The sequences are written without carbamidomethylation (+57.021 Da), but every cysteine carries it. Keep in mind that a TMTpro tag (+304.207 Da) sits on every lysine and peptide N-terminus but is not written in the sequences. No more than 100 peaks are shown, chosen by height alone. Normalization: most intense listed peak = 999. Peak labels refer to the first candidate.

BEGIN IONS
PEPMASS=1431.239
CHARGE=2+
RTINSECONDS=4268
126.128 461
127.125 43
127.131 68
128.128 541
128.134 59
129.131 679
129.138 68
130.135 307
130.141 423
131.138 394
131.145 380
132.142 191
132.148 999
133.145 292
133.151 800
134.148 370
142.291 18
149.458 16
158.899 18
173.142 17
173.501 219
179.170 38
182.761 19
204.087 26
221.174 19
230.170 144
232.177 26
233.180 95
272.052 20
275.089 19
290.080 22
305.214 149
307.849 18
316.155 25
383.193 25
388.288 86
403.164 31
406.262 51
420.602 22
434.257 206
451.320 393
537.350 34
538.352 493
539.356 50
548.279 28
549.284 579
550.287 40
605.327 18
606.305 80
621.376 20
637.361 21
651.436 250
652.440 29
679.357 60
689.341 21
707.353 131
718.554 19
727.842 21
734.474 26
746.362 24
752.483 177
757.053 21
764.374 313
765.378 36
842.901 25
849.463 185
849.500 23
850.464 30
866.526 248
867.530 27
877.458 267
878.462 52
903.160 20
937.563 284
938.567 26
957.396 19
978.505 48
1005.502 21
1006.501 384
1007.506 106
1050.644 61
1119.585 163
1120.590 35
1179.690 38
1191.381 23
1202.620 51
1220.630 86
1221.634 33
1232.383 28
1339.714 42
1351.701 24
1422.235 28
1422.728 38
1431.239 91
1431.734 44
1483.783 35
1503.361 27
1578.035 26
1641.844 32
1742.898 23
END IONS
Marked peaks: 451.32 is y1, 538.35 is y2, 651.44 is y3, 752.48 is y4, 866.53 is y5, 937.56 is y6, 1050.64 is y7, 1179.69 is y8, 1339.71 is y9, 1483.78 is y11, 1641.84 is y13, 1742.90 is y14, 434.26 is b1, 549.28 is b2, 606.31 is b3, 707.35 is b4, 764.37 is b5, 877.46 is b6, 1006.50 is b7, 1119.59 is b8, 1220.63 is b9, 734.47 is y4-H2O, 849.50 is y5-NH3, 689.34 is b4-H2O, 746.36 is b5-H2O, 1202.62 is b9-H2O, 406.26 is a1, 679.36 is a4, 849.46 is a6, 978.51 is a7, 1422.24 is precursor-H2O++, 1431.24 is precursor++, 290.08 is internal-CE, 403.16 is internal-CEI, 305.21 is whole tag, 126.13 is reporter ion, 127.13 is reporter ion, 127.13 is reporter ion, 128.13 is reporter ion, 128.13 is reporter ion, 129.13 is reporter ion, 129.14 is reporter ion, 130.14 is reporter ion, 130.14 is reporter ion, 131.14 is reporter ion, 131.15 is reporter ion, 132.14 is reporter ion, 132.15 is reporter ion, 133.15 is reporter ion, 133.15 is reporter ion, 134.15 is reporter ion, 539.36 is y2 isotope, 550.29 is b2 isotope, 652.44 is y3 isotope, 765.38 is b5 isotope, 850.46 is a6 isotope, 867.53 is y5 isotope, 878.46 is b6 isotope, 938.57 is y6 isotope, 1007.51 is b7 isotope, 1120.59 is b8 isotope, 1221.63 is b9 isotope, 1422.73 is precursor-H2O++ isotope, 1431.73 is precursor++ isotope
Top candidate: EDGTGIELTGTGSCEIANTLSK, probability 0.99
PTMs: only the fixed ones
Molecular formula: C107[13C]14H203N27[15N]4O45S
Bonds covered: 19 of 21
Neutral mass: 2860.463 Da
Residues the ladder does not order: G10-T11, G12-S13

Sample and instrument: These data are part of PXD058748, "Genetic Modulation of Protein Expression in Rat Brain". The specimen is from Rattus norvegicus. Sample conditions: material: whole brain. The protease used was trypsin. How were the spectra acquired? On Orbitrap Fusion, using HCD.